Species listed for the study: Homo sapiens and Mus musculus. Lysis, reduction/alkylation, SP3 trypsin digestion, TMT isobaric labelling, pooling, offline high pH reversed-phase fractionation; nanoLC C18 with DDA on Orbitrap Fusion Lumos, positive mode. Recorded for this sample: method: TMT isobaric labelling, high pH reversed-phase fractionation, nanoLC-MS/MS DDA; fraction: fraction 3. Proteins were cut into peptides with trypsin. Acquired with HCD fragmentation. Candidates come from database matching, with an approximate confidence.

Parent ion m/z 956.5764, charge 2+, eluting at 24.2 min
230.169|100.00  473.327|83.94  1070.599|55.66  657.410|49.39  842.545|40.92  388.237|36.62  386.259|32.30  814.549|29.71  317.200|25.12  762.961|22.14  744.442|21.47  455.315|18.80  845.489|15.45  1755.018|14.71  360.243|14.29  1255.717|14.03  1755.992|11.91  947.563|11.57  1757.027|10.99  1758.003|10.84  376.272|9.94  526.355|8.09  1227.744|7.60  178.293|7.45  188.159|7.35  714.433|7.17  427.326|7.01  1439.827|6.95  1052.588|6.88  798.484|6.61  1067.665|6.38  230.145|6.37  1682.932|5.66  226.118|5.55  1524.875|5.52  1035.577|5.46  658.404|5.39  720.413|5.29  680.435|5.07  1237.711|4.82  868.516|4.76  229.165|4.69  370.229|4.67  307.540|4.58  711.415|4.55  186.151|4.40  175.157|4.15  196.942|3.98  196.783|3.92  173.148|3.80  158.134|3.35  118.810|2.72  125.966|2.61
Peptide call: [+229.1629]-SAPK[+229.1629]PQTSPSPK[+229.1629] (confidence 0.99)
Elemental formula: C77[13C]12H149N18[15N]3O24 | Bond coverage: 9 of 11 | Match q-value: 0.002
Fragment annotation:
y1 376.27
y2 473.33
y4 657.41
y5 744.44
y6 845.49
y8 1070.60
y9^2 714.43
y10^2 762.96
b1 317.20
b2 388.24
b4 842.55
b6 1067.67
b10 1439.83
b10^2 720.41
y2-H2O 455.32
y8-H2O 1052.59
b2-H2O 370.23
a2 360.24
a4 814.55
p-H2O^2 947.56
int(PQ) 226.12
int(APK[+229.1629]) 526.36
cleaved tag 230.17